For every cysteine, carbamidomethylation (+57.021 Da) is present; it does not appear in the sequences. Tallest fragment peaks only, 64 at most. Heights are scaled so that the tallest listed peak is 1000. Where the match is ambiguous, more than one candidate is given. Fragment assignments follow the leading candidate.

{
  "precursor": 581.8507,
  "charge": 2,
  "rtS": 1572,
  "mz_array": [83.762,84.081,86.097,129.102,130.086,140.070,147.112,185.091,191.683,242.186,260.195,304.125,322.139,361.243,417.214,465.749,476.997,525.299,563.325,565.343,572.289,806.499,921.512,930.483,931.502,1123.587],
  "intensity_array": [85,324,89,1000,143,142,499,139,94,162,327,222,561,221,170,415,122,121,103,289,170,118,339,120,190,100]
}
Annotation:
* 84.081 = imm K-NH3
* 86.097 = imm L/I
* 129.102 = y1-H2O
* 130.086 = y1-NH3
* 147.112 = y1
* 242.186 = b2
* 260.195 = y2
* 525.299 = y9 2+
* 565.343 = y5
* 806.499 = y7
* 921.512 = y8
Best candidate: LKDIQPHAIK - almost certain, 99%
Elemental formula: C53H91N15O14
Error: -0.1 ppm
Share of listed intensity explained: 54%
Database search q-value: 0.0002
Taxon: Bacillus atrophaeus

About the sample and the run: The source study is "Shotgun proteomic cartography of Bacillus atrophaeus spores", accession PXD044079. Origin (species): Bacillus atrophaeus ATCC 9372. Recorded for this sample: strain: ATCC 9372; material: spores; extract: SDS-PAGE single band, trypsin digest. Digestion protease: trypsin. The spectra were recorded on Q Exactive HF.